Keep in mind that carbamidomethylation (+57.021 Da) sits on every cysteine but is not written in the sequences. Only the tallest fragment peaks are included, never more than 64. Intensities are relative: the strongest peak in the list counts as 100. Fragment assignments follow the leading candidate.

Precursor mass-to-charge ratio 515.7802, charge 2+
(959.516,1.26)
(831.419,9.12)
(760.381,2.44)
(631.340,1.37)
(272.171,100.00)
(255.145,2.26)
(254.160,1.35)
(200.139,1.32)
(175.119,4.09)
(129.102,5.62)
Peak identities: 175.119 y1+, 200.139 b2+, 631.340 y5+, 760.381 y6+, 831.419 y7+, 959.516 y8+
Match: AKAEVDELR
Assignment confidence: 99%
Competing matches: none
Elemental formula: C43H75N13O16 | Backbone bonds with an ion: 5 of 8 | Precursor neutral mass: 1029.546 Da

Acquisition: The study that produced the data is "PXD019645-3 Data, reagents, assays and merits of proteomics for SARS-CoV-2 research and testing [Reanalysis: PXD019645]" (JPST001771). Conditions of this sample: material: cells. The sample was digested using trypsin. The mass spectrometer used for acquisition was Orbitrap Fusion Lumos.